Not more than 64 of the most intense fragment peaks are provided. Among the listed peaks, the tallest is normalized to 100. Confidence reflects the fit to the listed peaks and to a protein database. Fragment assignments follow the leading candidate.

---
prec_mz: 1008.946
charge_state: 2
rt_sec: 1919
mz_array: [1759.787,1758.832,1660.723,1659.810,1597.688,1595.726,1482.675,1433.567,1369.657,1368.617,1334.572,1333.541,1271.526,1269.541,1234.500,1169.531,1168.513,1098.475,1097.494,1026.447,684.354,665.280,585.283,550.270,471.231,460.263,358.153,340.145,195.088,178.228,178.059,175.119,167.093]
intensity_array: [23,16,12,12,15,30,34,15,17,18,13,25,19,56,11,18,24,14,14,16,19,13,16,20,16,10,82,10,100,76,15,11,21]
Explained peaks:
m/z 175.119: y(1)
m/z 1333.541: y(11)
m/z 195.088: b(2)
m/z 358.153: b(3)
m/z 471.231: b(4)
m/z 585.283: b(5)
m/z 684.354: b(6)
m/z 1269.541: y(11)-CH4SO
m/z 1368.617: y(12)-CH4SO
m/z 340.145: b(3)-H2O
m/z 167.093: a(2)
Best match: GHYLNVTAATM(+15.99)EDMYER (0.50); GHYLNVTAATMEDM(+15.99)YER (0.40)
Same sequence; the site is what is uncertain.

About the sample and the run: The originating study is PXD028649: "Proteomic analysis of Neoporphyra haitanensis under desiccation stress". The sample originates from Pyropia haitanensis. Recorded for this sample: material: thalli; treatment: hydrated (control). Enzyme used for proteolysis: trypsin. Which instrument and fragmentation? Orbitrap Fusion Lumos and HCD.